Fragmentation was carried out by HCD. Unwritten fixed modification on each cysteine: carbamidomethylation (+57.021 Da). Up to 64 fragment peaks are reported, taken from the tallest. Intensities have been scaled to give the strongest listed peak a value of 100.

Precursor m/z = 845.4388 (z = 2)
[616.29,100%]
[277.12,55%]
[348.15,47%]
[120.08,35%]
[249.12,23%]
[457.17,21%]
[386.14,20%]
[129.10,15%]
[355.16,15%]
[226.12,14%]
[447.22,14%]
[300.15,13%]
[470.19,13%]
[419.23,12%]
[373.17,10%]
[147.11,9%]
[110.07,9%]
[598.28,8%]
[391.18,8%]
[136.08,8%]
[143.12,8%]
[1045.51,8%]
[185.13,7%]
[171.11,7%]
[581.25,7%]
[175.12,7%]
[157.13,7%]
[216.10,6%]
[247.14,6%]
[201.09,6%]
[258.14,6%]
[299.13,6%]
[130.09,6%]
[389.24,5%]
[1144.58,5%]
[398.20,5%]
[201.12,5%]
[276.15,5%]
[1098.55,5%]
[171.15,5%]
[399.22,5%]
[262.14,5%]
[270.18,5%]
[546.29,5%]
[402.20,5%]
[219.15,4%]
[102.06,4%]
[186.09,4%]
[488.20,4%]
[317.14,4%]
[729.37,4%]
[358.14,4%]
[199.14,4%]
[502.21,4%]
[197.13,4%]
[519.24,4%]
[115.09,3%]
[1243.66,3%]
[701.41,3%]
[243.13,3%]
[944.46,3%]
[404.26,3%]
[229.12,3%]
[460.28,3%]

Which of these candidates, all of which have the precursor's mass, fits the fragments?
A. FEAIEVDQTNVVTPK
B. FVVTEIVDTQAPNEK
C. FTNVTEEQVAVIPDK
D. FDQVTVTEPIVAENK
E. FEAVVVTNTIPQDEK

E: FEAVVVTNTIPQDEK. Matched ions (b and y): 3 for A, 3 for B, 3 for C, 1 for D and 14 for E.

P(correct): 0.99
Interpreted peaks: 616.29: y5, 277.12: b2, 348.15: b3, 120.08: Imm-F, 249.12: a2, 129.10: y1-H2O, 226.12: int. PQ, 447.22: b4, 300.15: int. EAV, 470.19: int. PQDE, 419.23: a4, 373.17: y3-H2O, 147.11: y1, 598.28: y5-H2O, 391.18: y3, 143.12: int. AV-CO, 1045.51: y9, 171.11: int. AV, 216.10: int. TN, 201.09: int. EA, 258.14: y2-H2O, 299.13: int. TNT-H2O, 130.09: y1-NH3, 1144.58: y10, 201.12: int. VT, 276.15: y2, 171.15: int. VV-CO, 399.22: int. EAVV, 270.18: int. AVV, 546.29: b5, 102.06: Imm-E, 317.14: int. TNT, 729.37: y6, 199.14: int. VV, 502.21: y4-NH3, 519.24: y4, 1243.66: y11, 944.46: y8